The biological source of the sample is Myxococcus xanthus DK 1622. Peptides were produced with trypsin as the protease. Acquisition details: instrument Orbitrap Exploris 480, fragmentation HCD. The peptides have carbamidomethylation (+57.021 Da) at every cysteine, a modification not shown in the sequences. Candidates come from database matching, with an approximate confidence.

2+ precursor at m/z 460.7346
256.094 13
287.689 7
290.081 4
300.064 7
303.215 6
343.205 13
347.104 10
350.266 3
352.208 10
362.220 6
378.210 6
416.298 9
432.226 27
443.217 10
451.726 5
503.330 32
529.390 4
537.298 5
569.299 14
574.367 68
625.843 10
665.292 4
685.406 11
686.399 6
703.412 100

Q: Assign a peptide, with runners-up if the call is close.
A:
  GCEASLKR - confident, 99%

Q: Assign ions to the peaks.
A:
m/z 287.69: y5 2+
m/z 290.08: internal CE
m/z 303.22: y2
m/z 343.21: y6-H2O 2+
m/z 347.10: b3
m/z 352.21: y6 2+
m/z 416.30: y3
m/z 432.23: y7 2+
m/z 451.73: p-H2O 2+
m/z 503.33: y4
m/z 574.37: y5
m/z 685.41: y6-H2O
m/z 703.41: y6

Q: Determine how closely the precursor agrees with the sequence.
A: The theoretical value, m/z 460.7346, yields a relative error of +0.1 ppm.

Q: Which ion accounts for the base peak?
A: That peak, m/z 703.412, is y6: the last 6 residues (EASLKR), charge 1+.